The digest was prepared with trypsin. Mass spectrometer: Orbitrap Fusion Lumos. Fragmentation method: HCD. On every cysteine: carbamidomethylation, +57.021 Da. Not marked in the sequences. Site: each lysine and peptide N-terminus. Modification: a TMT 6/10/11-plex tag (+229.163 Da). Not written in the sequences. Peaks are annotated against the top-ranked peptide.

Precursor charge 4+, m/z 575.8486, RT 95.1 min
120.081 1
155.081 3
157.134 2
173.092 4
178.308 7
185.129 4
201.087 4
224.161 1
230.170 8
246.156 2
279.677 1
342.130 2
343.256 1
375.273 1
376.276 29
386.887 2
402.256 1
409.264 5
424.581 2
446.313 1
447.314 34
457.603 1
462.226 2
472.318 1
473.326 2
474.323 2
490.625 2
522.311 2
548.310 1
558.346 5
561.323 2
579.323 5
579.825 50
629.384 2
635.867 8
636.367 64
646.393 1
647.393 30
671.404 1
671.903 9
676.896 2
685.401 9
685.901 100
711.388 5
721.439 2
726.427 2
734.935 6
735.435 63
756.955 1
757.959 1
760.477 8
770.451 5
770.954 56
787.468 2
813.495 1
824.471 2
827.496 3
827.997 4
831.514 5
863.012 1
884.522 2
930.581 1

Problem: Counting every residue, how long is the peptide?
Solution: Residues: 15.

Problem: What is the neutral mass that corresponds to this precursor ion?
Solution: 2299.365 Da [(m/z − 1.00728) × 4].

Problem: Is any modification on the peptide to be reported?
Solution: No reportable modification.

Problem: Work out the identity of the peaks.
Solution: 376.276 y1 +K, 447.314 y2 +A, 224.161 y2++, 647.393 y4 +AE, 760.477 y5 +L, 831.514 y6 +A, 930.581 y7 +V, 629.384 y10++ +DLV, 409.264 b3++ +TEK, 522.311 b5++ +PE, 579.825 b6++ +D, 636.367 b7++ +L, 685.901 b8++ +V, 735.435 b9++ +V, 770.954 b10++ +A, 827.496 b11++ +L, 863.012 b12++ +A, 558.346 y3-H2O, 279.677 y3-H2O++, 676.896 b8-H2O++, 726.427 b9-H2O++, 157.134 internal-AL-CO, 173.092 internal-AE-CO, 185.129 internal-AL, 201.087 internal-AE, 342.130 internal-PED, 230.170 intact tag, 827.997 b11++ M+1

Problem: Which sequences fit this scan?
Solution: TEKPEDLVVALAEAK
Confidence: 99%

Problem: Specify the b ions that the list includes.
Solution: b3, b5, b6, b7, b8, b9, b10, b11 and b12.

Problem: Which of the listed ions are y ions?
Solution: y1, y2, y4, y5, y6, y7 and y10.

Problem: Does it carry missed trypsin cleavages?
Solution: Count: 0.